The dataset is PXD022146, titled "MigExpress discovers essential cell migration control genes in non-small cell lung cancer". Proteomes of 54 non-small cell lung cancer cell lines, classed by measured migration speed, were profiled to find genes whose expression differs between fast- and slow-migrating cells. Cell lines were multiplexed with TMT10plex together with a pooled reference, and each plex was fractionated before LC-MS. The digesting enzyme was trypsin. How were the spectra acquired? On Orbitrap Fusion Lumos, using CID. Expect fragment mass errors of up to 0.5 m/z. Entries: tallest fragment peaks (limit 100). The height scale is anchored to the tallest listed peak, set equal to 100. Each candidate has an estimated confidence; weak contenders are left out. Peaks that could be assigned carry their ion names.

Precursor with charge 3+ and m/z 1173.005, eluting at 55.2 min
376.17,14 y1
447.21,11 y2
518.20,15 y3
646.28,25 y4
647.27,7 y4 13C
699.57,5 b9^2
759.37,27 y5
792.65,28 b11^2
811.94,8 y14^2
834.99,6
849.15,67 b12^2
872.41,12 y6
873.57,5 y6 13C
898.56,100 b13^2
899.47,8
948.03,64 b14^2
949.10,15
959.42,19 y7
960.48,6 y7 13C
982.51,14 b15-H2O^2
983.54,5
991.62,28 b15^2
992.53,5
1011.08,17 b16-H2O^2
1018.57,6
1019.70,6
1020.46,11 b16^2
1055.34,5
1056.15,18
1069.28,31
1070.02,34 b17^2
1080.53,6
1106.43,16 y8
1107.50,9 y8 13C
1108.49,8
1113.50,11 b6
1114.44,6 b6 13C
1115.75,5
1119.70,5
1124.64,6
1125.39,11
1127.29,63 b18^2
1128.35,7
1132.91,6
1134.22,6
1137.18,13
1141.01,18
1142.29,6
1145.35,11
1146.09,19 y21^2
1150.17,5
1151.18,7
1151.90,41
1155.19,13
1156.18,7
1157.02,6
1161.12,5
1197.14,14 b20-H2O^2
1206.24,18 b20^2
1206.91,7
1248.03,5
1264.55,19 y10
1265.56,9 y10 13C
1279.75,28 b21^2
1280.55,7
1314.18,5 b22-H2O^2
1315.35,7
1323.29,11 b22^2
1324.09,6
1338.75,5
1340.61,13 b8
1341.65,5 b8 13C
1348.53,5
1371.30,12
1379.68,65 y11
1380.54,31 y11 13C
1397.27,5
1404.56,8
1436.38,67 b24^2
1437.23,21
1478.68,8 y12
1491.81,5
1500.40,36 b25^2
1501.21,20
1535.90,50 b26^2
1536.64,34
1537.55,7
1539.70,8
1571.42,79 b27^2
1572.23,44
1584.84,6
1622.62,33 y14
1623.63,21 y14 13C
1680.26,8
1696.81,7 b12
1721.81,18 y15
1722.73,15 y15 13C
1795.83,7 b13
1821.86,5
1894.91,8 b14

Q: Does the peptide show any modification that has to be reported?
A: Yes. The peptide carries the following: a TMT 6/10/11-plex tag on the N-terminus, a TMT 6/10/11-plex tag on K2, oxidation on M21 and a TMT 6/10/11-plex tag on K28.

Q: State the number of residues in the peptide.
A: Number of residues: 28.

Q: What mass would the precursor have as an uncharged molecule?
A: (m/z − 1.00728) × 3 = 3515.993 Da.

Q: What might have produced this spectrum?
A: (tmt)-VK(tmt)AEVQNLGGELVVSGVDSAM(ox)SLIQAAK(tmt), confident

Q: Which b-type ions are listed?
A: b6, b8, b9, b11, b12, b13, b14, b15, b16, b17, b18, b20, b21, b22, b24, b25, b26 and b27.

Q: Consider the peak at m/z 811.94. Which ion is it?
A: The peak at m/z 811.94 belongs to y14^2, i.e. the last 14 residues (SGVDSAMSLIQAAK), charge 2+.

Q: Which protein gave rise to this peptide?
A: Catenin alpha-1 (CTNNA1, P35221), residues 796 to 823.